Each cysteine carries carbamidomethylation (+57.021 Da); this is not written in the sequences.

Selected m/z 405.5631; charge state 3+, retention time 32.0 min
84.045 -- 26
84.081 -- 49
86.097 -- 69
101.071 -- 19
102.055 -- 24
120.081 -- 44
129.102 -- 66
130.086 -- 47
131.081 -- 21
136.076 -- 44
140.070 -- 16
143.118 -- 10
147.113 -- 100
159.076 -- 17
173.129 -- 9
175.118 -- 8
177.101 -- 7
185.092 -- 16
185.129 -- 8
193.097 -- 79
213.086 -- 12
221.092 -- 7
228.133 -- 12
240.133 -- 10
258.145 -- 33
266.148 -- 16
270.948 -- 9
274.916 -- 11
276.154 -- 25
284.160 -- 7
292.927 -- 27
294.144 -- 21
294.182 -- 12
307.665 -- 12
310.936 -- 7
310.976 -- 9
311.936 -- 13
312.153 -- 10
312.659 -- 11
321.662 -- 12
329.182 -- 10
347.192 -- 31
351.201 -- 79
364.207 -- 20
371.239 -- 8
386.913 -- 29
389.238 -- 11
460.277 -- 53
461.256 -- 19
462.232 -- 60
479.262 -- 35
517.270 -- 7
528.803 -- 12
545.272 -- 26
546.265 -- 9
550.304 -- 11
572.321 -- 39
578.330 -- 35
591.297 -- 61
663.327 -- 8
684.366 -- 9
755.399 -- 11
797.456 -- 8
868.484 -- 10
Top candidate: ASERTPILAEK
Reliability: 0.99
Chemical formula: C52H91N15O18
Calculated monoisotopic mass: 1213.6667 Da
Mass error: +0.7 ppm
Intensity explained: 46%
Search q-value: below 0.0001
Identified fragments: 84.045 = imm E-H2O; 84.081 = imm K-NH3; 86.097 = imm L/I; 102.055 = imm E; 129.102 = y(1)-H2O; 130.086 = y(1)-NH3; 131.081 = a(2); 147.113 = y(1); 159.076 = b(2); 258.145 = y(2)-H2O; 276.154 = y(2); 312.659 = b(6)-H2O^2; 321.662 = b(6)^2; 329.182 = y(3)-H2O; 347.192 = y(3); 460.277 = y(4); 461.256 = b(9)-H2O^2; 517.270 = a(5); 528.803 = y(9)^2; 545.272 = b(5); 572.321 = y(10)^2; 755.399 = b(7); 868.484 = b(8)

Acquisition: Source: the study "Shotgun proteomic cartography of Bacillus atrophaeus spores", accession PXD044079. The biological material was derived from Bacillus atrophaeus ATCC 9372. The sample: strain: ATCC 9372; material: spores; extract: SDS-PAGE single band, trypsin digest. Cleaved with trypsin. The peptides were measured on Q Exactive HF.